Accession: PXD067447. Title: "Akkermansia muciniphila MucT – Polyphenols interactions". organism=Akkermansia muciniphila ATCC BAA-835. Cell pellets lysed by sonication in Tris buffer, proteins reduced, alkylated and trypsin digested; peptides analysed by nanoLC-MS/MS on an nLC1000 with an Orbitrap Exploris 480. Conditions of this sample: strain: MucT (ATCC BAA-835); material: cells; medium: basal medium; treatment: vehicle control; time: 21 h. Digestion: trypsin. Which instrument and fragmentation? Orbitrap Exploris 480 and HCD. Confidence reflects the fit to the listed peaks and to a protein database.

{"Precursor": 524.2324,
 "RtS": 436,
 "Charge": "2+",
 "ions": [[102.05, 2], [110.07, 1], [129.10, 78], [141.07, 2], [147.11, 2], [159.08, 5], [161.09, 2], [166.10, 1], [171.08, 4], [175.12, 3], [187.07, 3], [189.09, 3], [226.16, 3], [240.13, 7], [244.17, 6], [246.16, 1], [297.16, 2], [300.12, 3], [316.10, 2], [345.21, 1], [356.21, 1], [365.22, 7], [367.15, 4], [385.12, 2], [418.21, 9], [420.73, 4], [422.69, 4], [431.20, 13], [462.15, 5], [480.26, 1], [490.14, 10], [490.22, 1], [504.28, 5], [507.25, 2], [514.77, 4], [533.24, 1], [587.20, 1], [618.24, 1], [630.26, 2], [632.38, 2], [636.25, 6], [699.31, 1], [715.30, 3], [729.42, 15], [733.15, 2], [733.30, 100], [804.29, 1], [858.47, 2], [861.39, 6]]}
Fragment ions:
y1: 147.11
y2: 244.17
y3: 418.21
y4: 533.24
y5: 636.25
y6: 733.30
y6^2: 367.15
y7: 861.39
y7^2: 431.20
b2: 187.07
b6: 630.26
b7: 804.29
y1-18: 129.10
y2-18: 226.16
y5-18: 618.24
y6-18: 715.30
y7-17^2: 422.69
b3-18: 297.16
a2: 159.08
int PCD: 316.10
int PCDC[Propionamide]: 490.14
immonium E: 102.05
Candidate: GEKPCDC[Propionamide]PK
Estimated confidence: 90%
Chemical formula: C42H70N12O15S2
Calculated monoisotopic mass: 1046.4525 Da
Error: -2.2 ppm
Share of listed intensity explained: 76%
Backbone bonds with an ion: 7 of 8
Source protein: Metallothionein (Amuc_1311, B2URQ0)
Protein positions: 65-73
Precursor neutral mass: 1046.450 Da
Order not fixed by the main ion series: G1-E2